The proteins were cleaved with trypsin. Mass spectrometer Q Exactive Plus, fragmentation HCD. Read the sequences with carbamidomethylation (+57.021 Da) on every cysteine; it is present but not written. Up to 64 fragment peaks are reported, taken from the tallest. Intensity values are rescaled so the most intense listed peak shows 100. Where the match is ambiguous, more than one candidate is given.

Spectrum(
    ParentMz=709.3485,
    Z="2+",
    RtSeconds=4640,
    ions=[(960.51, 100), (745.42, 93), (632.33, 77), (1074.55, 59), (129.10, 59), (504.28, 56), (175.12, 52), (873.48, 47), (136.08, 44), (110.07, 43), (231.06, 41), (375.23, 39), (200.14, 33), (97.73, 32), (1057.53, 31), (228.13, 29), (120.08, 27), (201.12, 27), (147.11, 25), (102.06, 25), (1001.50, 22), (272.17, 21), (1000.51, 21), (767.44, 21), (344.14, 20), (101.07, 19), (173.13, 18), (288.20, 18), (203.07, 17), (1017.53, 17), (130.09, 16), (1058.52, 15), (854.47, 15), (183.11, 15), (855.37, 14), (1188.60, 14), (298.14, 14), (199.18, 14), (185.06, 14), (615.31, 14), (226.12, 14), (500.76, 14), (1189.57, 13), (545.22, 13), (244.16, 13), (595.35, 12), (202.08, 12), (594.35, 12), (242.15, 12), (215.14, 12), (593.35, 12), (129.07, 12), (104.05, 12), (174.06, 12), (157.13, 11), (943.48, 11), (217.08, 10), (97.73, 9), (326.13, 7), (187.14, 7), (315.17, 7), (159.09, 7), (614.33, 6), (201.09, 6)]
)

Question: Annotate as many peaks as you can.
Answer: y1 +R 175.12, y2 +L 288.20, y3 +S 375.23, y4 +E 504.28, y5 +Q 632.33, y6 +L 745.42, y7 +Q 873.48, y8 +S 960.51, y9 +N 1074.55, b2 +DD 231.06, b3 +L 344.14, b5 +NS 545.22, y5-H2O 614.33, y5-NH3 615.31, y8-NH3 943.48, y9-NH3 1057.53, b3-H2O 326.13, a2 203.07, internal SL-CO 173.13, internal SL-H2O 183.11, internal LN-CO 200.14, internal SL 201.12, internal NS 202.08, internal ES 217.08, internal LN 228.13, internal QL 242.15, internal LNS 315.17, immonium Q 101.07, immonium E 102.06

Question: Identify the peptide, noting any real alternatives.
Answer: DDLNSQLQESLR (prob. 0.99)

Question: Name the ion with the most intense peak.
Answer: For m/z 960.51, the assignment is y8: the last 8 residues (SQLQESLR), charge 1+.

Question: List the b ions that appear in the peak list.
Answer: b2, b3 and b5.